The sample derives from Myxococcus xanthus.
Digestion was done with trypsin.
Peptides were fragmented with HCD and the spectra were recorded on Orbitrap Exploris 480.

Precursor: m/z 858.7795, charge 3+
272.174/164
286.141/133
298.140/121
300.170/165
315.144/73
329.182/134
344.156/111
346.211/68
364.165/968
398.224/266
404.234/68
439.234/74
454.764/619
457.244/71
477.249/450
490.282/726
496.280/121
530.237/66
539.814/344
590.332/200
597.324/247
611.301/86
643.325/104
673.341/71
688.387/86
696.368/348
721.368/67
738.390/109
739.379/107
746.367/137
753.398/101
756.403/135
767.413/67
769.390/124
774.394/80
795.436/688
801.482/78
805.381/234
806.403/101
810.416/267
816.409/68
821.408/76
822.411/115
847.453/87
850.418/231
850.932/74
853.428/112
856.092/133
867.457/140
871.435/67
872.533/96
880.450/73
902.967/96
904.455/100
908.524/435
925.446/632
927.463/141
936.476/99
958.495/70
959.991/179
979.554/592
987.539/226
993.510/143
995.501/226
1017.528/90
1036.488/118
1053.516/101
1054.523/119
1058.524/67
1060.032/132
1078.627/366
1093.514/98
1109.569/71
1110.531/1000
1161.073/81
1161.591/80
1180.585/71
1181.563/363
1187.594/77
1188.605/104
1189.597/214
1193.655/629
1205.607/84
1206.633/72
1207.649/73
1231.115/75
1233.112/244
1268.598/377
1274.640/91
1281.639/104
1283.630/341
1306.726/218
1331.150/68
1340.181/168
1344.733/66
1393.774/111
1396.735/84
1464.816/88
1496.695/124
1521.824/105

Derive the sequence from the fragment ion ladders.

The precursor, m/z 858.7795 with charge state 3+, has neutral mass 2573.317 Da.

In the y series, reading runs from the C-terminus and begins at water plus a proton (19.018):
y? 364.165: +345.147 = an unassigned stretch
y? 477.249: +113.084 = L/I
y? 590.332: +113.083 = L/I
y? 753.398: +163.066 = Y
y? 810.416: +57.018 = G
y? 925.446: +115.030 = possibly D
y? 1053.516: +128.070 = Q
y? 1110.531: +57.015 = G
y? 1181.563: +71.032 = A
y? 1268.598: +87.035 = S
y? 1496.695: +228.097 = possibly D + L/I, or E + V, or M + P, or N + N (order not shown)
Last y ion to MH+: 1077.63 = an unassigned stretch

From the N-terminus, the b series, with one proton (1.007) as its origin:
b? 696.368: +695.361 = an unassigned stretch
b? 795.436: +99.068 = V
b? 908.524: +113.088 = L/I
b? 979.554: +71.030 = A
b? 1078.627: +99.073 = V
b? 1193.655: +115.028 = D
b? 1306.726: +113.071 = L/I
b? 1393.774: +87.048 = S
b? 1464.816: +71.042 = A
b? 1521.824: +57.008 = G

Sequence with mass gaps: [gap 695.361]VLAVDLSAGQ[gap 115.030]GYLL[gap 345.147]. L stands for leucine or isoleucine, which have the same mass.

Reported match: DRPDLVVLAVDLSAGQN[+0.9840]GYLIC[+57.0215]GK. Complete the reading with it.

The gap of 695.361 is DRPDLV, calculated 695.360.
The gap of 115.030 is N[+0.9840], calculated 115.027.
The gap of 345.147 is C[+57.0215]GK, calculated 345.147.
Its calculated mass is 2573.316 Da, and the precursor gives 2573.317.

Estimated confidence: secure, 99%
Peaks accounted for:
* 286.141 = internal AVD
* 329.182 = internal LSAG
* 344.156 = internal SAGQ
* 364.165 = y3
* 398.224 = b7++
* 454.764 = b8++
* 477.249 = y4
* 490.282 = b9++
* 539.814 = b10++
* 590.332 = y5
* 597.324 = b11++
* 688.387 = b13-H2O++
* 696.368 = b6
* 753.398 = y6
* 795.436 = b7
* 810.416 = y7
* 902.967 = b18-NH3++
* 908.524 = b8
* 925.446 = y8
* 979.554 = b9
* 1036.488 = y9-NH3
* 1053.516 = y9
* 1054.523 = y9 13C
* 1078.627 = b10
* 1093.514 = y10-NH3
* 1110.531 = y10
* 1181.563 = y11
* 1193.655 = b11
* 1205.607 = b23-H2O++
* 1268.598 = y12
* 1306.726 = b12
* 1393.774 = b13
* 1464.816 = b14
* 1496.695 = y14
* 1521.824 = b15